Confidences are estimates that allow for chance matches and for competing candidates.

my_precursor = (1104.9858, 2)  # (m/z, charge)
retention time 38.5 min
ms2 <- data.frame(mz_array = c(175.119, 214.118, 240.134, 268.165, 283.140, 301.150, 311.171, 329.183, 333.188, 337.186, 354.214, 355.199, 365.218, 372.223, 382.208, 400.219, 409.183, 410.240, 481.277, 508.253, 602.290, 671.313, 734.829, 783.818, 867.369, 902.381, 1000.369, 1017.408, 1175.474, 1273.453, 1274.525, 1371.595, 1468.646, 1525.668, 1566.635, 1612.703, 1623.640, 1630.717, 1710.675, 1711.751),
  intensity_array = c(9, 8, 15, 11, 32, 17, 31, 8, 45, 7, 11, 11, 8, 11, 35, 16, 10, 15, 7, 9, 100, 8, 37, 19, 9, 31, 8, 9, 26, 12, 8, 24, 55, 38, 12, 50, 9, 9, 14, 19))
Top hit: AAASVVSGPPVASDC[Carbamidomethyl]AS[Phospho]PGDSAR, 0.99
Modifications: carbamidomethylation on C15 and phosphorylation on S17
Precursor error: +2.4 ppm
Explained intensity: 84%
Backbone bonds with an ion: 10 of 22
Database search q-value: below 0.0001
From protein: Caskin-1 (Caskin1, Q6P9K8)
Protein positions: 1347-1369
Taxon: Mus musculus
Precursor neutral mass: 2207.957 Da
Residues the ladder does not order: P9-V11, A12-S17, P18-D20, S21-A22
Peak identities: 175.119 y1; 333.188 y3; 602.290 y6; 1273.453 y12; 1566.635 y15; 783.818 y15^2; 1623.640 y16; 1710.675 y17; 214.118 b3; 301.150 b4; 400.219 b5; 671.313 y7-98; 902.381 y9-98; 1017.408 y10-98; 1175.474 y12-98; 1371.595 y14-98; 1468.646 y15-98; 734.829 y15-98^2; 1525.668 y16-98; 1612.703 y17-98; 1711.751 y18-98; 283.140 b4-18; 382.208 b5-18; 481.277 b6-18; 372.223 a5; 268.165 int(PVA); 329.183 int(AASV); 355.199 int(PVAS); 365.218 int(PPVA)

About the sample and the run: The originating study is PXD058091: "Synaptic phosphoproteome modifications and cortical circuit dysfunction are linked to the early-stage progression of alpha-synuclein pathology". Sampled organism(s): Mus musculus. Sample conditions: strain: C57; material: sensorimotor cortex homogenate; treatment: monomeric alpha-synuclein (control); time: 3 months post-injection; extract: phosphopeptide enrichment (PolyMAC). Peptides were generated by digestion with trypsin. Acquired on Orbitrap Fusion Lumos with HCD.